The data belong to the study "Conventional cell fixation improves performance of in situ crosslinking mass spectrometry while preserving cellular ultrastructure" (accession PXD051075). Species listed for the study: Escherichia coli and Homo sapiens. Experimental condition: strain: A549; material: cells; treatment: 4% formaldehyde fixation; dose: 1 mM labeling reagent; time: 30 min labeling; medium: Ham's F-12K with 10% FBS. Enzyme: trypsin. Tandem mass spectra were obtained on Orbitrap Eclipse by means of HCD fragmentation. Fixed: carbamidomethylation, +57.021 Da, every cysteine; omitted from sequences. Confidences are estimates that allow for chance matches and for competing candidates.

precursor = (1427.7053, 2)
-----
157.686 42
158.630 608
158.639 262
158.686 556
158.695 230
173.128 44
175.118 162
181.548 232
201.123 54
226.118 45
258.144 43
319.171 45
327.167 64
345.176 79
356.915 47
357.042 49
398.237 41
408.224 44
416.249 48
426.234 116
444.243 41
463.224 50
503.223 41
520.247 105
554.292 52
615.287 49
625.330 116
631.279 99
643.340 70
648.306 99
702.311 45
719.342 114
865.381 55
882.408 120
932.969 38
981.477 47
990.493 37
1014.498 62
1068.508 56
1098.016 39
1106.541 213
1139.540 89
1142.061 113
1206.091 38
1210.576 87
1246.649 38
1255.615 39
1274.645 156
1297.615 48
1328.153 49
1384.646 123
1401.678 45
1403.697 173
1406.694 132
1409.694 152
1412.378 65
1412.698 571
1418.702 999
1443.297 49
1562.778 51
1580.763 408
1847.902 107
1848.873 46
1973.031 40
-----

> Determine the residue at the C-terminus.
It is arginine (R).

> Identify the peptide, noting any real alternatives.
SLGSVQAPSYGARPVSSAASVYAGAGGSGSR (0.99)

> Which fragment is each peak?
{"prec-H2O++": 1418.702, "y18": 1580.763, "y24++": 1106.541, "y1": 175.118, "b13": 1274.645, "y16": 1384.646, "y10": 882.408, "b7-H2O": 625.330, "b5-H2O": 426.234, "y9": 719.342, "y25++": 1142.061, "y21-NH3": 1847.902, "y6": 520.247, "y8": 648.306, "y8-NH3": 631.279, "y13": 1139.540, "y14": 1210.576, "b4": 345.176, "b7": 643.340, "b4-H2O": 327.167, "y22++": 1014.498, "y12": 1068.508, "y10-NH3": 865.381, "b2": 201.123, "b6-H2O": 554.292, "y5": 463.224, "y15": 1297.615, "a5": 416.249, "y11": 981.477, "y3": 319.171, "y9-NH3": 702.311, "a2": 173.128, "b3": 258.144, "y6-NH3": 503.223, "b5": 444.243, "b21": 1973.031, "y27++": 1255.615, "y24-NH3++": 1098.016, "y26++": 1206.091, "a13": 1246.649, "y21++": 932.969, "b10": 990.493}

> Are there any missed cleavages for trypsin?
None present.